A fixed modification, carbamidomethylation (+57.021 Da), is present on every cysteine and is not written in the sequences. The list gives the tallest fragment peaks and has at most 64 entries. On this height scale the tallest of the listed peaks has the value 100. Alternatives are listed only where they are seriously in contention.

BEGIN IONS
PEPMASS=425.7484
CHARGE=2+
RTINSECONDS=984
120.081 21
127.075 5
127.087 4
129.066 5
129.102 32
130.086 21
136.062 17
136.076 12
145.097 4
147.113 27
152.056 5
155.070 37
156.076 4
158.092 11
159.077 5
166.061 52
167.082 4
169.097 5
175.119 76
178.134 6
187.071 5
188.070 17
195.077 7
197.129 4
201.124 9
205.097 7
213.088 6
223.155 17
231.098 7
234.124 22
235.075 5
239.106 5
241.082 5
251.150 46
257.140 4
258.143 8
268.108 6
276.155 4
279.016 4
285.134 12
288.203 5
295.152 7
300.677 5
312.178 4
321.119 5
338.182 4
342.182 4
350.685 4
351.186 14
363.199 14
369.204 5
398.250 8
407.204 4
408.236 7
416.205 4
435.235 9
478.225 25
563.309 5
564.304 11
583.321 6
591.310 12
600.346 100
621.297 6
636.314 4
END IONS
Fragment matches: 600.346 (y5), 175.119 (y1), 251.150 (b2), 223.155 (a2), 158.092 (y1-NH3), 583.321 (y5-NH3), 369.204 (y6++), 300.677 (y5++)
Match: IHPLQSR
Confidence: 65%
Observed mass: 849.482 Da

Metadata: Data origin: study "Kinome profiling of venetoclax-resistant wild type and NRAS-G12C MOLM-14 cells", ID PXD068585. Species of origin: Homo sapiens. Sample details: strain: MOLM-14; material: cells; genotype: NRAS G12C; extract: multiplexed kinase inhibitor bead enrichment. The sample was digested using trypsin. Recorded with HCD fragmentation (instrument: Q Exactive HF).